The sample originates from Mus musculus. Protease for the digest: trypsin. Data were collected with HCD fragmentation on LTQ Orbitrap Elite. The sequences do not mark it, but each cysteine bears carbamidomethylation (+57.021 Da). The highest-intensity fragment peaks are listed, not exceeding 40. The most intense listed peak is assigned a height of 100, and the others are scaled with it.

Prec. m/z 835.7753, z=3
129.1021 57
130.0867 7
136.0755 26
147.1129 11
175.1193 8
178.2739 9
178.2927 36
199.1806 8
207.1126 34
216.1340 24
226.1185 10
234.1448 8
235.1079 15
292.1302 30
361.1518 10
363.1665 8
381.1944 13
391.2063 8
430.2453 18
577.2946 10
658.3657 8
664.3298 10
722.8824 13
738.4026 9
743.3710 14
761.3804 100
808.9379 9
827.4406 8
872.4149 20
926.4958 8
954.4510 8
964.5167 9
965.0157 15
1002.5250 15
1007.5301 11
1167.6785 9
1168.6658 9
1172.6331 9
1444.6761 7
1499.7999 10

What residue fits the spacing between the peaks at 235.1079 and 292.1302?
Gap of 57.0223 observed, consistent with residue mass 57.0215 for glycine (G).

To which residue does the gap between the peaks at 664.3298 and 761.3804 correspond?
The gap amounts to 97.0506; the matching residue is proline (P) at residue mass 97.0528.

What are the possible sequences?
AYGASKPFGKPAGTGLLQPSGGTQSK
Estimated confidence: 0.99

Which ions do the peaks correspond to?
761.38 y(8), 129.10 y(1)-H2O, 207.11 a(2), 292.13 b(3), 136.08 imm. Y, 216.13 y(2)-H2O, 872.41 y(9)-NH3, 430.25 int(KPFG), 1002.53 y(10), 235.11 b(2), 965.02 b(20)(2+), 743.37 y(8)-H2O, 381.19 y(8)(2+), 147.11 y(1), 1007.53 b(10), 226.12 int(QP), 577.29 y(6), 664.33 y(7), 1172.63 y(12), 964.52 y(20)(2+), 808.94 b(17)(2+), 363.17 b(4), 234.14 y(2), 130.09 y(1)-NH3

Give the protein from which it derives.
Replication protein A 70 kDa DNA-binding subunit (Rpa1, Q8VEE4), residues 167 to 192.

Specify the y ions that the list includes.
y1, y2, y6, y7, y8, y10, y12 and y20.